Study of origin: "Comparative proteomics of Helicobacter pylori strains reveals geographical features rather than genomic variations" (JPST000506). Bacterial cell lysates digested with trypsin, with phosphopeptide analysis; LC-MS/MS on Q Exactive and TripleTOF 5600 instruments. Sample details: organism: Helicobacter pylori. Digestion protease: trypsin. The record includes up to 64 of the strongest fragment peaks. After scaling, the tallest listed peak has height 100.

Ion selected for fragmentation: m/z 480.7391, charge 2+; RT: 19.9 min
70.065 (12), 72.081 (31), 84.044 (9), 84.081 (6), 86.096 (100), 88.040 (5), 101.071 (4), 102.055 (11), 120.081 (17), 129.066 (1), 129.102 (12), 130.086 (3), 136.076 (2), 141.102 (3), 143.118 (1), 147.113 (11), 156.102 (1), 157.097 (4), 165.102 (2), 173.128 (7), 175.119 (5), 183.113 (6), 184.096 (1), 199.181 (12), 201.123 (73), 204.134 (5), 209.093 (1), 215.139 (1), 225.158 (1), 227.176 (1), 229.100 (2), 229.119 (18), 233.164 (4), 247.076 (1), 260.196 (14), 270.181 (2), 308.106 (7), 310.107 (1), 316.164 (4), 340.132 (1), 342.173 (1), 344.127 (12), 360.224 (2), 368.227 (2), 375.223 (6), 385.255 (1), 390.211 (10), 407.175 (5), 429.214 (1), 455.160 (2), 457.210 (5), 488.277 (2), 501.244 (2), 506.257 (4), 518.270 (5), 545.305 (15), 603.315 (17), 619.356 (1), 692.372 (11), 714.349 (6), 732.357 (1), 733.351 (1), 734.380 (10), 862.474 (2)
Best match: DLEPMDLK (almost certain)
Modified residues: none | Elemental formula: C41H69N9O15S | Backbone bonds with an ion: 5 of 7 | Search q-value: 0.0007
Explained peaks:
70.065 12 imm P
72.081 31 ?
84.044 9 imm E-18
84.081 6 imm K-17
86.096 100 imm L/I
88.040 5 a1
101.071 4 ?
102.055 11 imm E
120.081 17 ?
129.066 1 ?
129.102 12 y1-18
130.086 3 y1-17
136.076 2 ?
141.102 3 ?
143.118 1 ?
147.113 11 y1
156.102 1 ?
157.097 4 ?
165.102 2 ?
173.128 7 ?
175.119 5 ?
183.113 6 ?
184.096 1 ?
199.181 12 ?
201.123 73 a2
204.134 5 ?
209.093 1 ?
215.139 1 ?
225.158 1 ?
227.176 1 ?
229.100 2 int. PM
229.119 18 b2
233.164 4 ?
247.076 1 int. MD
260.196 14 y2
270.181 2 ?
308.106 7 ?
310.107 1 ?
316.164 4 ?
340.132 1 ?
342.173 1 ?
344.127 12 int. PMD
360.224 2 ?
368.227 2 ?
375.223 6 y3
385.255 1 ?
390.211 10 ?
407.175 5 ?
429.214 1 ?
455.160 2 ?
457.210 5 int. PMDL
488.277 2 ?
501.244 2 ?
506.257 4 ?
518.270 5 ?
545.305 15 ?
603.315 17 y5
619.356 1 ?
692.372 11 ?
714.349 6 y6-18
732.357 1 y6
733.351 1 ?
734.380 10 ?
862.474 2 ?